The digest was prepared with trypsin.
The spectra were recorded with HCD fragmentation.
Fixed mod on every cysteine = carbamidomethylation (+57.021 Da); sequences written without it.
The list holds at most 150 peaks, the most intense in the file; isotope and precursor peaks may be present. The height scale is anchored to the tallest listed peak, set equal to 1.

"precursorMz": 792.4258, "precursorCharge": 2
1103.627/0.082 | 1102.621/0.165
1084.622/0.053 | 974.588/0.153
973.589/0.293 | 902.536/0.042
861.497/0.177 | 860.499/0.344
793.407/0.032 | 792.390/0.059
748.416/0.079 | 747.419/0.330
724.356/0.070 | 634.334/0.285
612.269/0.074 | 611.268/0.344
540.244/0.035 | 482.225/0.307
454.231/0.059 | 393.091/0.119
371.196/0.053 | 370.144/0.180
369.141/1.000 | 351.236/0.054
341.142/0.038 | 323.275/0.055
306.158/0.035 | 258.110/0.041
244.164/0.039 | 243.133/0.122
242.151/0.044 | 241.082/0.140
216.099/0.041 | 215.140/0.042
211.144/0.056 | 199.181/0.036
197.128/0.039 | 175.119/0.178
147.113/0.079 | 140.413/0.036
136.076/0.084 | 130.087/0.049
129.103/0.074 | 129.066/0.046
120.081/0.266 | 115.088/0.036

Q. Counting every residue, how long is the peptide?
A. Length: 13 residues.

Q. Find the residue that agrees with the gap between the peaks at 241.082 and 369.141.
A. For a gap of 128.059, the match is glutamine (Q), with residue mass 128.059.

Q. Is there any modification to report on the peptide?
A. Yes, this peptide carries cyclisation to pyroglutamate on the N-terminus.

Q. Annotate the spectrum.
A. 369.14 b3, 860.50 y7, 611.27 b5, 747.42 y6, 482.23 b4, 973.59 y8, 634.33 y5, 370.14 b3 M+1, 175.12 y1, 861.50 y7 M+1, 1102.62 y9, 974.59 y8 M+1, 241.08 b2, 243.13 internal LE, 1103.63 y9 M+1, 748.42 y6 M+1, 612.27 b5 M+1, 724.36 b6, 454.23 a4, 1084.62 y9-H2O, 242.15 internal QL, 215.14 internal IT, 258.11 internal EQ, 216.10 internal TN, 197.13 internal IT-H2O, 341.14 a3, 306.16 y2

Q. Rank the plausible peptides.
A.
#1 (-17.03)-QEQLELLITNLMR - 0.99